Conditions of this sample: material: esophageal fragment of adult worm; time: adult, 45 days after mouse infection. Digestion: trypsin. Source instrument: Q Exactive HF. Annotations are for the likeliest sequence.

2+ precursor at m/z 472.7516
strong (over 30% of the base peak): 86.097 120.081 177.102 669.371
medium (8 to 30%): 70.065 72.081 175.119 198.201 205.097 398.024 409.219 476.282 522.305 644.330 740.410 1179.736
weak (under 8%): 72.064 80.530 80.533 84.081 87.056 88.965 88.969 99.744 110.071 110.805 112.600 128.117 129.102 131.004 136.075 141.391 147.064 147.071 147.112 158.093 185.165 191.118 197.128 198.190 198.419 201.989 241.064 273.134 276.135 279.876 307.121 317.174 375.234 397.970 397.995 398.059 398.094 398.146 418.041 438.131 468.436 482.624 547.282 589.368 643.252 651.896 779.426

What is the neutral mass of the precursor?
It is 943.489 Da, since (m/z − 1.00728) × 2 gives that value.

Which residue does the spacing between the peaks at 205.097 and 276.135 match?
It works out to 71.038, which fits alanine (A) (residue mass 71.037).

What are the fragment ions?
| m/z | ion |
|---|---|
| 175.119 | y1 +R |
| 409.219 | y3 +SF |
| 522.305 | y4 +I |
| 669.371 | y5 +F |
| 740.410 | y6 +A |
| 205.097 | b2 +GF |
| 276.135 | b3 +A |
| 158.093 | y1-NH3 |
| 177.102 | a2 |
| 86.097 | L/I immonium |
| 120.081 | F immonium |

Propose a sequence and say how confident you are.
{"GFAFISFR": "very high, 99%"}

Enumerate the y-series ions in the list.
y1, y3, y4, y5 and y6.